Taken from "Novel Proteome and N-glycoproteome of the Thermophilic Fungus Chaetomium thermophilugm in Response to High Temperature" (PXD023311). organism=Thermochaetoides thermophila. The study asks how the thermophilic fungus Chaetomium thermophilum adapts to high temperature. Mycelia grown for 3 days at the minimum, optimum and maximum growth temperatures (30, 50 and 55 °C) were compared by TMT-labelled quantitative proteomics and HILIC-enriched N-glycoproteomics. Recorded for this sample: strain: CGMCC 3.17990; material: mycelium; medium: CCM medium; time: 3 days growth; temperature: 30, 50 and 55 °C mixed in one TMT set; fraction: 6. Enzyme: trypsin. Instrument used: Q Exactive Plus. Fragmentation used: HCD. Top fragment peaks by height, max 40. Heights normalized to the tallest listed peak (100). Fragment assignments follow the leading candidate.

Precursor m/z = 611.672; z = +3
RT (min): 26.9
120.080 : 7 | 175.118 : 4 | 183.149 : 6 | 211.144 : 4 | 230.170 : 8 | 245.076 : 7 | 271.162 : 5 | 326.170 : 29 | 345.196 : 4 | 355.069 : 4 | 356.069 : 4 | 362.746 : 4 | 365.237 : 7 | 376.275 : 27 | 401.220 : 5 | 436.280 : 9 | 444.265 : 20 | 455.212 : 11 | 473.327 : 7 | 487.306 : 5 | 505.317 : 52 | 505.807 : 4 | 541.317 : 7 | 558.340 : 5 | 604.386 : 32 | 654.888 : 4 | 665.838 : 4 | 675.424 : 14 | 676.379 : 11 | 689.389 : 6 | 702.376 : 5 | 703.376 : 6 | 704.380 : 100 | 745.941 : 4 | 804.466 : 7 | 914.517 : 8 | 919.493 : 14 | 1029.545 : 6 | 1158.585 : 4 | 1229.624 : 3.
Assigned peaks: [(376.275, "y1 +K[TMT6plex]"), (505.317, "y2 +E"), (604.386, "y3 +V"), (675.424, "y4 +A"), (804.466, "y5 +E"), (919.493, "y6 +D"), (345.196, "b1 +[TMT6plex]-D"), (444.265, "b2 +V"), (541.317, "b3 +P"), (704.380, "b4 +Y"), (914.517, "b6 +PL"), (1029.545, "b7 +D"), (1158.585, "b8 +E"), (1229.624, "b9 +A"), (487.306, "y2-H2O"), (183.149, "internal PL-CO"), (211.144, "internal PL"), (245.076, "internal DE"), (326.170, "internal PLD"), (455.212, "internal PLDE"), (230.170, "whole tag")]
Candidate: [TMT6plex]-DVPYPLDEAVEK[TMT6plex] - confident, 99%
PTMs: a TMT 6/10/11-plex tag on the N-terminus and a TMT 6/10/11-plex tag on K12
Elemental formula: C78[13C]8H135N15[15N]2O26
Monoisotopic mass: 1831.9973 Da
Backbone bonds with an ion: 10 of 11
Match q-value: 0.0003
From protein: threonine--tRNA ligase (CTHT_0048800, G0SB41)
Position in protein: 747-758
Taxon: Chaetomium thermophilum
Neutral mass: 1831.994 Da
Stretches of unproven order: P5-L6